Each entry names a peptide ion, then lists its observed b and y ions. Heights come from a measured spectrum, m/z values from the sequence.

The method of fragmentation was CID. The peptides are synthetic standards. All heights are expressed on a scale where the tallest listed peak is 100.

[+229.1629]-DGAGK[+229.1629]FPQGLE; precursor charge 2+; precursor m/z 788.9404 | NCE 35
345.197 44 b1
402.219 3 b2
444.271 10 b5²⁺
473.256 5 b3
517.805 25 b6²⁺
530.277 2 b4
543.277 20 y5
566.332 6 b7²⁺
588.335 1 y9²⁺
616.845 16 y10²⁺
630.361 64 b8²⁺
658.872 70 b9²⁺
690.346 14 y6
715.414 100 b10²⁺
887.535 16 b5
1034.604 35 b6
1047.604 3 y7
1104.625 9 y8
1175.662 2 y9
1232.684 50 y10

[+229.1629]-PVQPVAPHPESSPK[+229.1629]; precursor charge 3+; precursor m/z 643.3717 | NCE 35
237.168 1 y2²⁺
376.276 23 y1
426.291 7 b2
437.248 16 y6²⁺
473.328 36 y2
505.777 12 y7²⁺
528.314 27 b8²⁺
554.350 47 b3
560.361 9 y3
576.840 2 b9²⁺
589.822 5 y9²⁺
647.393 14 y4
651.403 1 b4
684.877 78 b11²⁺
687.883 7 y11²⁺
728.393 6 b12²⁺
750.471 22 b5
751.912 8 y12²⁺
776.435 8 y5
801.446 2 y13²⁺
821.508 76 b6
873.488 100 y6
918.561 3 b7
1010.547 3 y7
1055.620 22 b8
1107.600 4 y8

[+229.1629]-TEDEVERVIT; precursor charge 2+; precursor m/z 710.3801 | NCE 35
331.218 5 b1
460.260 10 b2
488.319 13 y4
545.275 54 y9²⁺
575.287 66 b3
594.309 52 b8²⁺
617.362 2 y5
650.851 100 b9²⁺
704.330 5 b4
716.430 5 y6
803.398 20 b5
845.473 48 y7
932.441 17 b6
960.500 10 y8
1088.542 1 b7
1089.542 8 y9
1187.611 2 b8

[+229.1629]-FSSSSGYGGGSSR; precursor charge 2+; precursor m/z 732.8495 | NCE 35
262.151 2 y2
342.159 2 y7²⁺
349.183 26 y3
377.239 40 b1
406.204 8 y4
457.702 1 y10²⁺
463.226 7 y5
464.271 27 b2
520.247 21 y6
544.734 10 y12²⁺
551.303 30 b3
638.335 25 b4
683.311 22 y7
725.367 17 b5
740.332 16 y8
782.388 23 b6
827.364 23 y9
914.396 30 y10
945.452 47 b7
1001.428 41 y11
1002.473 41 b8
1059.495 20 b9
1088.460 100 y12
1116.516 19 b10
1203.548 21 b11
1290.580 25 b12

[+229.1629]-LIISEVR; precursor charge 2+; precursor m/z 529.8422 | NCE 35
175.119 12 y1
274.187 99 y2
343.254 15 b1
456.338 16 b2
490.262 3 y4
569.422 16 b3
603.346 8 y5
656.454 13 b4
716.430 19 y6
785.497 100 b5
884.565 12 b6

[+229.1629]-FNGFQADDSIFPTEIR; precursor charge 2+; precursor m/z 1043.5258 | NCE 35
377.239 4 b1
417.246 1 y3
491.282 9 b2
518.293 1 y4
548.303 8 b3
615.346 23 y5
695.371 14 b4
696.344 4 y12²⁺
762.414 20 y6
823.430 22 b5
875.499 5 y7
894.467 10 b6
962.531 100 y8
1009.494 42 b7
1077.557 59 y9
1124.521 89 b8
1192.584 12 y10
1211.553 16 b9
1263.622 17 y11
1324.637 23 b10
1391.680 7 y12
1471.706 34 b11
1538.749 4 y13
1595.770 9 y14
1669.806 1 b13
1709.813 11 y15
1798.849 9 b14
1911.933 5 b15

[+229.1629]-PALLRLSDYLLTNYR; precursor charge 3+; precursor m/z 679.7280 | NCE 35
390.768 3 b5²⁺
398.260 2 b2
452.225 1 y3
490.826 3 b7²⁺
511.344 5 b3
548.340 100 b8²⁺
553.273 4 y4
624.428 3 b4
629.871 6 b9²⁺
666.357 11 y5
686.414 6 b10²⁺
742.956 8 b11²⁺
763.920 4 y12²⁺
779.441 4 y6
780.529 3 b5
793.479 5 b12²⁺
820.462 1 y13²⁺
850.501 9 b13²⁺
855.981 2 y14²⁺
932.033 6 b14²⁺
942.504 49 y7
1057.531 2 y8
1144.563 1 y9
1257.647 2 y10
1258.736 2 b9

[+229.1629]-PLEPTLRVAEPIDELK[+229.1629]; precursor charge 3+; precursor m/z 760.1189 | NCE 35
309.705 1 y3²⁺
376.276 19 y1
440.307 10 b2
472.287 5 y6²⁺
489.360 20 y2
518.821 14 b7²⁺
536.808 1 y7²⁺
568.355 6 b8²⁺
569.350 42 b3
572.327 1 y8²⁺
603.874 16 b9²⁺
618.402 72 y3
666.402 3 b4
668.395 100 b10²⁺
699.911 5 y10²⁺
716.922 11 b11²⁺
733.429 21 y4
767.450 7 b5
773.464 6 b12²⁺
806.977 1 y12²⁺
830.977 85 b13²⁺
846.513 6 y5
855.504 55 y13²⁺
880.534 4 b6
895.498 13 b14²⁺
920.025 11 y14²⁺
943.566 64 y6
952.041 14 b15²⁺
976.567 8 y15²⁺
1072.609 5 y7
1143.646 5 y8
1242.714 5 y9
1335.783 5 b10
1432.836 1 b11

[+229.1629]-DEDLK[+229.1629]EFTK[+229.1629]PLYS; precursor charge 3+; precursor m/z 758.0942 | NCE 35
269.113 2 y2
345.197 8 b1
474.240 6 b2
479.250 5 y4
530.308 13 b5²⁺
589.267 74 b3
594.829 27 b6²⁺
668.363 39 b7²⁺
702.351 4 b4
718.887 11 b8²⁺
785.966 5 y9²⁺
836.508 7 y5
842.508 100 y10²⁺
897.516 24 b9²⁺
900.021 10 y11²⁺
937.556 8 y6
964.543 14 y12²⁺
1002.585 2 b11²⁺
1059.609 47 b5
1084.624 9 y7
1188.651 2 b6
1213.667 4 y8
1335.720 1 b7

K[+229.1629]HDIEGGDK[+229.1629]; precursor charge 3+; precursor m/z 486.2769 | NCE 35
248.166 24 b2²⁺
305.679 89 b3²⁺
362.221 68 b4²⁺
367.698 4 y5²⁺
376.276 17 y1
424.240 6 y6²⁺
426.742 100 b5²⁺
455.253 34 b6²⁺
481.753 9 y7²⁺
491.303 3 y2
495.324 12 b2
541.277 17 b8²⁺
548.324 15 y3
550.283 3 y8²⁺
605.346 55 y4
610.351 7 b3
723.435 1 b4
734.388 40 y5
847.472 7 y6
962.499 3 y7

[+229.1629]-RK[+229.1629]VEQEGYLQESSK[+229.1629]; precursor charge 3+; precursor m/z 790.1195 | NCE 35
376.276 23 y1
386.271 8 b1
421.802 8 b3²⁺
463.308 27 y2
486.324 50 b4²⁺
542.298 8 y7²⁺
550.340 100 y3
614.874 73 b6²⁺
635.330 8 y9²⁺
643.385 31 b7²⁺
679.382 62 y4
724.917 92 b8²⁺
763.880 4 y11²⁺
781.459 35 b9²⁺
807.441 31 y5
845.488 92 b10²⁺
910.009 88 b11²⁺
920.525 27 y6
953.525 23 b12²⁺
971.640 8 b4
992.044 8 y13²⁺
997.041 8 b13²⁺
1083.588 8 y7
1099.699 27 b5
1140.610 42 y8
1228.741 4 b6
1269.652 4 y9
1285.763 4 b7
1397.711 15 y10
1448.826 8 b8
1561.910 8 b9

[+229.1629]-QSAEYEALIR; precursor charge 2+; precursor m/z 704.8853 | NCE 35
288.203 4 y2
358.229 38 b1
401.287 5 y3
445.261 19 b2
472.324 98 y4
516.298 22 b3
601.367 7 y5
645.341 89 b4
764.430 63 y6
808.404 35 b5
893.473 18 y7
937.446 100 b6
964.510 28 y8
1008.484 74 b7
1051.542 86 y9
1121.568 67 b8
1234.652 30 b9

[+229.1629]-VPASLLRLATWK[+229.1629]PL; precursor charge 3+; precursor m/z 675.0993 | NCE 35
229.155 4 y2
329.239 27 b1
386.750 1 y4²⁺
483.819 12 b7²⁺
497.328 1 b3
540.361 1 b8²⁺
575.879 2 b9²⁺
584.361 5 b4
586.413 5 y3
607.385 2 y8²⁺
626.403 3 b10²⁺
663.927 1 y9²⁺
697.445 8 b5
719.443 4 b11²⁺
720.469 2 y10²⁺
763.985 2 y11²⁺
772.492 4 y4
799.503 2 y12²⁺
810.529 4 b6
848.030 100 y13²⁺
873.540 5 y5
898.072 14 b12²⁺
944.577 4 y6
1057.661 4 y7

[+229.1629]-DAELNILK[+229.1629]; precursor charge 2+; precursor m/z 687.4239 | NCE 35
345.197 55 b1
376.276 85 y1
415.289 1 y5²⁺
416.234 26 b2
489.360 85 y2
545.277 100 b3
602.444 42 y3
658.361 48 b4
716.487 59 y4
772.404 80 b5
829.571 71 y5
885.488 74 b6
958.613 25 y6
998.572 47 b7
1029.651 46 y7